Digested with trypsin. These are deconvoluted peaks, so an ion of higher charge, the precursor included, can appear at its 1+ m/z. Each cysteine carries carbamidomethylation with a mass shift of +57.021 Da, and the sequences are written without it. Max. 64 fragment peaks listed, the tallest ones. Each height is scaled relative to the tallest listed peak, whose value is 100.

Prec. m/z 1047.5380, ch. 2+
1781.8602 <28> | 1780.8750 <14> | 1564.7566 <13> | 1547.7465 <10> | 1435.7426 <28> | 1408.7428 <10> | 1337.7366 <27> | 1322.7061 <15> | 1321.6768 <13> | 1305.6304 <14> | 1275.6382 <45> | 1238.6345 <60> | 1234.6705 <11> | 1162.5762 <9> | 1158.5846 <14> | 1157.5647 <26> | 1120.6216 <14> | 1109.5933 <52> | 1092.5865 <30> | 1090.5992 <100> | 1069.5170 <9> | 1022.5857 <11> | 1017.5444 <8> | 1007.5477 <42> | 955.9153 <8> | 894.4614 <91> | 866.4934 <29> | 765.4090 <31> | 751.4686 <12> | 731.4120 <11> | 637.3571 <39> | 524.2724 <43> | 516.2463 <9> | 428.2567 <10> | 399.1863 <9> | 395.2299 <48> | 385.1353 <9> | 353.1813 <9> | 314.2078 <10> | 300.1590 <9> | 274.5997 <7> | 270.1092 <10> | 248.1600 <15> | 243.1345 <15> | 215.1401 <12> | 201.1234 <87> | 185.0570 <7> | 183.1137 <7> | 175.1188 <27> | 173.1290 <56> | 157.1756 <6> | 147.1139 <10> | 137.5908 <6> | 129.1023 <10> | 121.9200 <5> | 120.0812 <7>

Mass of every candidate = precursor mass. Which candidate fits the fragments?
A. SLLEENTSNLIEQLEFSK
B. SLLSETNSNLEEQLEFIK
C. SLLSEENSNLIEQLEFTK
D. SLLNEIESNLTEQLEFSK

SLLSEENSNLIEQLEFTK (C). Tally of matched b and y ions: 5 for A, 5 for B, 16 for C and 5 for D.

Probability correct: 99%
Peak annotations: 120.0812 (Imm-F) | 129.1023 (y1-H2O) | 147.1139 (y1) | 173.1290 (a2) | 183.1137 (b2-H2O) | 201.1234 (b2) | 215.1401 (int(IE-CO)) | 243.1345 (int(IE)) | 248.1600 (y2) | 314.2078 (b3) | 395.2299 (y3) | 524.2724 (y4) | 637.3571 (y5) | 765.4090 (y6) | 894.4614 (y7) | 1007.5477 (y8) | 1069.5170 (b10-H2O) | 1120.6216 (y9) | 1234.6705 (y10) | 1321.6768 (y11) | 1435.7426 (y12) | 1547.7465 (y13-NH3) | 1564.7566 (y13) | 1780.8750 (y15)